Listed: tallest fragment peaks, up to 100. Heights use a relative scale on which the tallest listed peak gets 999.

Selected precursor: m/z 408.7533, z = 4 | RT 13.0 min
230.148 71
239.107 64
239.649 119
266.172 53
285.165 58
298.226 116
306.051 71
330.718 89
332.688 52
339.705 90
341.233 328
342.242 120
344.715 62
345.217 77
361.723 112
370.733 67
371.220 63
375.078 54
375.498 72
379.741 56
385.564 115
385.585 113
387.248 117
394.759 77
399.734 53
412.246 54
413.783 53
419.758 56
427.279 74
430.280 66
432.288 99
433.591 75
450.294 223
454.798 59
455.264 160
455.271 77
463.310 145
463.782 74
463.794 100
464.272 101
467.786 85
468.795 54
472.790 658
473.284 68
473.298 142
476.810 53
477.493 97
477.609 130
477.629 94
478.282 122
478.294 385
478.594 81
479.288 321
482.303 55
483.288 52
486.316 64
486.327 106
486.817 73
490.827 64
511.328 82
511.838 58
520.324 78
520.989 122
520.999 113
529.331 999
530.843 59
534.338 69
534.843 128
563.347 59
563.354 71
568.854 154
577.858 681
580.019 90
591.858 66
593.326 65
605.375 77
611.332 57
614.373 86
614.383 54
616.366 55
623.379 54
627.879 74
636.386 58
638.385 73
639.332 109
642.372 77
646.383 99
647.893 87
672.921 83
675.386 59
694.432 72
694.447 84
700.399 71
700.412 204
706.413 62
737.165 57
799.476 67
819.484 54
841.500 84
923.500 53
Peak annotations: b6+++ = 230.148; b4++ = 239.649; b3 = 341.233; b6++ = 344.715; b7-H2O++ = 399.734; a4 = 450.294; y8-H2O++ = 463.782; y8-NH3++ = 464.272; y8++ = 472.790; b4 = 478.294; y12+++ = 483.288; y9-H2O++ = 520.324; y13+++ = 520.989; y9++ = 529.331; y10-H2O++ = 568.854; y10++ = 577.858; y11++ = 646.383; y6-NH3 = 700.412; y7-NH3 = 799.476
Possible identities:
1. ALRHPIQVSRRLVS	0.90
PTMs: none
Monoisotopic mass: 1630.9743 Da
Backbone bonds with an ion: 6 of 13
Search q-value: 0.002
Protein match: ATPase family AAA domain-containing protein 3A (Atad3a, Q925I1)
Residues: 295-308
Protein's organism: Mus musculus

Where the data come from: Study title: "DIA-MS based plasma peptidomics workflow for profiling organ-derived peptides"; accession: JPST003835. The sample derives from Mus musculus. Experimental condition: material: liver; extract: endogenous peptide extract. Which protease was used? None; the peptides were measured undigested. Source instrument: timsTOF HT.